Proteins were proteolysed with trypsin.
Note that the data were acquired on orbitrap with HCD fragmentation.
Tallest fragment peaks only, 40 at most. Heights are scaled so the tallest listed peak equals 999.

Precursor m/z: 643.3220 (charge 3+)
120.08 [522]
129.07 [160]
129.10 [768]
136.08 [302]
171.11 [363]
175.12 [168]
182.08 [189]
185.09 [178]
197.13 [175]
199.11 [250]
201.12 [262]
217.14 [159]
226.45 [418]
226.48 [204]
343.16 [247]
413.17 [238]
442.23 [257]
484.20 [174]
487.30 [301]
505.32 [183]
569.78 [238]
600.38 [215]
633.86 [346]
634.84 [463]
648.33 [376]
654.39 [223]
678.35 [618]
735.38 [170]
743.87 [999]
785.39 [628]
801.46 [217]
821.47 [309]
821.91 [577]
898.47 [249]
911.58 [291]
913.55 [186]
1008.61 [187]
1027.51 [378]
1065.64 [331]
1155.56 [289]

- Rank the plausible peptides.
  GDIGVMSLQELHSELGSR
ID confidence: almost certain, 99%
Also possible: none found

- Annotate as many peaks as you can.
  internal IG at 171.11, y1 at 175.12, internal SL at 201.12, b4 at 343.16, b5 at 442.23, y10-NH3(2+) at 569.78, y11(2+) at 634.84, y6 at 648.33, y12(2+) at 678.35, y13(2+) at 743.87, y7 at 785.39, y15(2+) at 821.91, y8 at 898.47, y9 at 1027.51

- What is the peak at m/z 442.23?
  That peak, m/z 442.23, is b5: the first 5 residues (GDIGV), charge 1+.

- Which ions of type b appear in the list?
  b4 and b5.

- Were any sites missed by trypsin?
  None.

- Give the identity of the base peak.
  The m/z 743.87 peak is y13(2+), meaning the last 13 residues (MSLQELHSELGSR), charge 2+.